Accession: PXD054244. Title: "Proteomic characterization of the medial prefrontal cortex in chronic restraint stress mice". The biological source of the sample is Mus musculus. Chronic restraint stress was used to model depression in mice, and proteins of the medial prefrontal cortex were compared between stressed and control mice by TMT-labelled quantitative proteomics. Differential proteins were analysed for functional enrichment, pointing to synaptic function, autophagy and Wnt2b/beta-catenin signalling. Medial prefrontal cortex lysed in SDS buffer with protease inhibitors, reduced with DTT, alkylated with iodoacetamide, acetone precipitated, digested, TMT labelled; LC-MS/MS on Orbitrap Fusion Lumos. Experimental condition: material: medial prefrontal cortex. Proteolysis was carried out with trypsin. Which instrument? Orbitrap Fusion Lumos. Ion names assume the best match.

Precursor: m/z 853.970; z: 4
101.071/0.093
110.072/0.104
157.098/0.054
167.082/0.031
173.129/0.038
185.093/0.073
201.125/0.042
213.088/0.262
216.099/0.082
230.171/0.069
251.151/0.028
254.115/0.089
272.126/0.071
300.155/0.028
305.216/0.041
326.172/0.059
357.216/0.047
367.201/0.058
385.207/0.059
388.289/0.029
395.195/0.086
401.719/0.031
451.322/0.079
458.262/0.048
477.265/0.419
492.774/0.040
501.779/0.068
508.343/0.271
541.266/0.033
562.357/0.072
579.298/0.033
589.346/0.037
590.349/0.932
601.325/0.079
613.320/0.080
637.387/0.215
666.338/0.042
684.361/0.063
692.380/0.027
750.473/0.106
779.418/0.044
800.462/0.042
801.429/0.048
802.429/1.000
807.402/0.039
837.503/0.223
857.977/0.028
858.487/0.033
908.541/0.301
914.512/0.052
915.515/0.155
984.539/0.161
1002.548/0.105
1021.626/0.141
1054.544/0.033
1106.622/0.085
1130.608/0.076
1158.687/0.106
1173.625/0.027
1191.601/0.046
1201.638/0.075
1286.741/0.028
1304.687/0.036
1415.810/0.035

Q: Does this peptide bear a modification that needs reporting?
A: Yes, it carries a TMTpro tag on the N-terminus and a TMTpro tag on K27.

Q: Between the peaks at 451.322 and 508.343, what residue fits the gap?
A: For a gap of 57.021, the match is glycine (G), with residue mass 57.021.

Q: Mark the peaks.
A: y1 +K(+304.21) 451.322 | y2 +G 508.343 | y3 +E 637.387 | y4 +L 750.473 | y5 +S 837.503 | y6 +A 908.541 | y7 +L 1021.626 | y8 +H 1158.687 | y9 +Q 1286.741 | y12^2+ +ALE 800.462 | y13^2+ +D 857.977 | y14^2+ +L 914.512 | y18^2+ 1106.622 | b2 +(+304.21)-GD 477.265 | b3 +I 590.349 | b5 +PD 802.429 | b6 +L 915.515 | b7 +S 1002.548 | b8 +Q 1130.608 | b9 +A 1201.638 | b7-H2O 984.539 | a3 562.357 | internal-PS-CO 157.098 | internal-PS-H2O 167.082 | internal-LS-CO 173.129 | internal-PS 185.093 | internal-LS 201.125 | internal-PD 213.088 | internal-SQ 216.099 | internal-HL 251.151 | internal-PSS-H2O 254.115 | internal-PSS 272.126 | internal-LDA 300.155 | internal-DIP 326.172 | internal-PSSL 385.207 | internal-PDLSQ 541.266 | internal-PSSLLD 613.320 | Q immonium 101.071 | H immonium 110.072 | intact tag 305.216 | y13^2+ isotope 858.487

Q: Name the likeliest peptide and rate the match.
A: (+304.21)-GDIPDLSQAPSSLLDALEQHLASLEGK(+304.21)
Match confidence: confident, 99%